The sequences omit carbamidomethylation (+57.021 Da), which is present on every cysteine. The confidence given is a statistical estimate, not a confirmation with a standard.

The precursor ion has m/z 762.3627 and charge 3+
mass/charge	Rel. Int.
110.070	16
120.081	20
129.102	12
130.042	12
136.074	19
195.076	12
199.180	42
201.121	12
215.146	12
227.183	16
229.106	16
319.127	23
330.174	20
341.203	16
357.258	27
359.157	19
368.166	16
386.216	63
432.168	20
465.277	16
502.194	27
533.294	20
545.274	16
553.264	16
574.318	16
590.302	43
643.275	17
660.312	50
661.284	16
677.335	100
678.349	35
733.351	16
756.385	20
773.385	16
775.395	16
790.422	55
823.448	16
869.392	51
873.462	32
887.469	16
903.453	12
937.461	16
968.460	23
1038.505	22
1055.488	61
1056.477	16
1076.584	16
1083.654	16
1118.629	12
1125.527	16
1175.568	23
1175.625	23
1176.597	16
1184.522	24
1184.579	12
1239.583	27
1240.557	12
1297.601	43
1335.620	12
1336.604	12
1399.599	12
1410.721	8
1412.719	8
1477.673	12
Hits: {"DLM[Oxidation]GNILLCGGSTM[Oxidation]LSGFPNR": "99%"}
Mods: oxidation on M3 and oxidation on M14 | Elemental formula: C95H157N27O32S3 | Theoretical neutral mass: 2284.0650 Da | Share of listed intensity explained: 36% | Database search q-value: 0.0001 | Protein match: Actin-like protein 7A (ACTL7A, A0A8D1FNL3) | Position in protein: 357-377 | Observed mass: 2284.066 Da
Peak annotations:
120.081  F immonium
201.121  a2+
386.216  y3+
590.302  y5+
643.275  b6-NH3+
660.312  b6+
677.335  y6+
773.385  b7+
790.422  y7+
873.462  y8-CH4SO+
937.461  y8+
1038.505  y9+
1125.527  y10+
1239.583  y12+
1335.620  y13-CH4SO+
1399.599  y13+
1477.673  b14-H2O+

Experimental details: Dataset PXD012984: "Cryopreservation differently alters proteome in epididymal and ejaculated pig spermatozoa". This one is from Sus scrofa domesticus. Digestion was done with trypsin. Instrument | TripleTOF 5600.